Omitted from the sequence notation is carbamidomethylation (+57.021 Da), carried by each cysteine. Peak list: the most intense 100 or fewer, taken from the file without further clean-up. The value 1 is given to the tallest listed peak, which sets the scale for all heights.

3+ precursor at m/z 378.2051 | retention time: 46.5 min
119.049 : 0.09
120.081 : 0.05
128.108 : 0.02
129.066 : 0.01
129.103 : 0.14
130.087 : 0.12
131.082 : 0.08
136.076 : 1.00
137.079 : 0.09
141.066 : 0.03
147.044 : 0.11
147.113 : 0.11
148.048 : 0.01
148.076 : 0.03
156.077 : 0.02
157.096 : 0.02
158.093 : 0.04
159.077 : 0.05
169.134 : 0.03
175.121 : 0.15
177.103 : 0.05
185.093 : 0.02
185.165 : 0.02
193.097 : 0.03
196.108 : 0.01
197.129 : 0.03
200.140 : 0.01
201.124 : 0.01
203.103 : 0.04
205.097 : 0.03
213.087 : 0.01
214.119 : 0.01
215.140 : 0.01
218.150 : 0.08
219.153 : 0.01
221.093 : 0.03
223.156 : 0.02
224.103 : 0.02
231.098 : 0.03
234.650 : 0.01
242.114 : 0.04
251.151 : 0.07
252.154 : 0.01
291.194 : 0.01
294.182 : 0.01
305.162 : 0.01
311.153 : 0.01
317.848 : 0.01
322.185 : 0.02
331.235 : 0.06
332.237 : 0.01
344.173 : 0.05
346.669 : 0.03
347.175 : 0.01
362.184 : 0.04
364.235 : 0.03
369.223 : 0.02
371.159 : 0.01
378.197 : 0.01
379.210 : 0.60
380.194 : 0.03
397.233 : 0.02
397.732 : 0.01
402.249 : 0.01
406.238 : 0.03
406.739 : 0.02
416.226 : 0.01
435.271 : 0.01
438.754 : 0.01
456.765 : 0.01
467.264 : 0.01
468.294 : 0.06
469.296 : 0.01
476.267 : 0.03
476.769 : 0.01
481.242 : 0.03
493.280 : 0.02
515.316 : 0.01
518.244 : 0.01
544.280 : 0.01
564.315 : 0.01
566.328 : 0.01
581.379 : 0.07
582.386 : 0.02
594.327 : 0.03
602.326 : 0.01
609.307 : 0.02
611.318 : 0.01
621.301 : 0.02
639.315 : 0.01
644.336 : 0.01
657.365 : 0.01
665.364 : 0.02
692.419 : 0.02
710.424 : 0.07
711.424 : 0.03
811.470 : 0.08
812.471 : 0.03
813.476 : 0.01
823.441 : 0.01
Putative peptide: YGTTELHLAK
Confidence: 0.99
Mods: none; Formula: C51H81N13O16; Intensity explained: 60%; Observed mass: 1131.593 Da
Fragment matches:
* 129.103 = y1-H2O
* 130.087 = y1-NH3
* 131.082 = int GT-CO
* 136.076 = immonium Y
* 137.079 = immonium Y isotope
* 141.066 = int GT-H2O
* 147.113 = y1
* 159.077 = int GT
* 185.093 = int TT-H2O
* 193.097 = a2
* 200.140 = y2-H2O
* 201.124 = y2-NH3
* 203.103 = int TT
* 213.087 = int TE-H2O
* 218.150 = y2
* 219.153 = y2 isotope
* 221.093 = b2
* 223.156 = int LH-CO
* 231.098 = int TE
* 234.650 = y4^2+
* 251.151 = int LH
* 252.154 = int LH isotope
* 291.194 = y5^2+
* 331.235 = y3
* 332.237 = y3 isotope
* 362.184 = int ELH-H2O
* 364.235 = int LHL
* 380.194 = int ELH
* 397.233 = y7-H2O^2+
* 397.732 = y7-H2O^2+ isotope
* 406.238 = y7^2+
* 406.739 = y7^2+ isotope
* 435.271 = int LHLA
* 456.765 = y8^2+
* 468.294 = y4
* 469.296 = y4 isotope
* 476.267 = y9-H2O^2+
* 476.769 = y9-H2O^2+ isotope
* 481.242 = int TELH
* 493.280 = int ELHL
* 581.379 = y5
* 582.386 = y5 isotope
* 710.424 = y6
* 711.424 = y6 isotope
* 811.470 = y7
* 812.471 = y7 isotope
* 813.476 = y7 2nd isotope

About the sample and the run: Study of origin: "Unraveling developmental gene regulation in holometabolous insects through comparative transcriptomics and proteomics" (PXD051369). Derived from Bombyx mori. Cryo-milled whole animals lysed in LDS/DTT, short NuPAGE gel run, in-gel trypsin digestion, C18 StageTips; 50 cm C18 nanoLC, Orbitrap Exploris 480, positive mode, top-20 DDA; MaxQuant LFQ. The sample: material: whole animal; time: pupa, day 3 post-pupation; stage: pupa. Digested with trypsin. These are HCD spectra acquired on Orbitrap Exploris 480.